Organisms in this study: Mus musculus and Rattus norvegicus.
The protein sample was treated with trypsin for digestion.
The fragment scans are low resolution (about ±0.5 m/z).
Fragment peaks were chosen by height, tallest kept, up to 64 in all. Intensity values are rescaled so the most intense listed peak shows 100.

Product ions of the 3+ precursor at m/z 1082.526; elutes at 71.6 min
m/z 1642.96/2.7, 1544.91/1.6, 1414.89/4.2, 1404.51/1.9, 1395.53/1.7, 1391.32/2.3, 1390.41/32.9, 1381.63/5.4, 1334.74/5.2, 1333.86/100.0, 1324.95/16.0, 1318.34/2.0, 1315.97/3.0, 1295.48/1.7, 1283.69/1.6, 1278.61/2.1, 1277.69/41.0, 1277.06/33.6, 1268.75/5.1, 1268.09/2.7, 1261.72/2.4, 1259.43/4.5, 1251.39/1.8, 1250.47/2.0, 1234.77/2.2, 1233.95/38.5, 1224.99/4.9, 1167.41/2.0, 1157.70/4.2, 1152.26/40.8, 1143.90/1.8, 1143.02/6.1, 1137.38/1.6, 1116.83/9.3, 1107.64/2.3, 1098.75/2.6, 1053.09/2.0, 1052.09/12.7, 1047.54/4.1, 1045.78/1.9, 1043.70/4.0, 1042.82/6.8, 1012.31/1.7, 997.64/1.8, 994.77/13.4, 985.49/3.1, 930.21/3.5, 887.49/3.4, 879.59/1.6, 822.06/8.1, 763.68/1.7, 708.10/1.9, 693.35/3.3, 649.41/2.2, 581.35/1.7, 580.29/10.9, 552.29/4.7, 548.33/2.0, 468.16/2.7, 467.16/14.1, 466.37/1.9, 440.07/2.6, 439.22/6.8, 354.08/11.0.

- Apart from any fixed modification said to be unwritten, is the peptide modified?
  Yes; cyclisation to pyroglutamate on the N-terminus.

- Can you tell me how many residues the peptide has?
  Length: 30 residues.

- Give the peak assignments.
  y5	548.33
y6 +T	649.41
y8 +TH	887.49
y11 +NGV	1157.70
y16	1642.96
y16(2+)	822.06
y18(2+) +TD	930.21
y19(2+) +E	994.77
y20(2+) +D	1052.09
y21(2+) +E	1116.83
y22(2+) +A	1152.26
y23(2+) +Y	1233.95
y24(2+) +S	1277.06
y25(2+) +L	1333.86
y26(2+) +I	1390.41
b3 +[Gln->pyro-Glu]-QQN	354.08
b4 +L	467.16
b5 +I	580.29
b6 +L	693.35
y19-H2O(2+)	985.49
y21-H2O(2+)	1107.64
y22-H2O(2+)	1143.02
y24-H2O(2+)	1268.09
a4	439.22
a5	552.29
y25-H2O(2+) or y25-NH3(2+)	1324.95
b4 M+1	468.16
b5 M+1	581.35

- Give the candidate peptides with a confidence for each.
  [Gln->pyro-Glu]-QQNLILSYAEDETDVEGTVNGVTHTSTGKR - 0.99

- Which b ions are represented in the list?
  b3, b4, b5 and b6.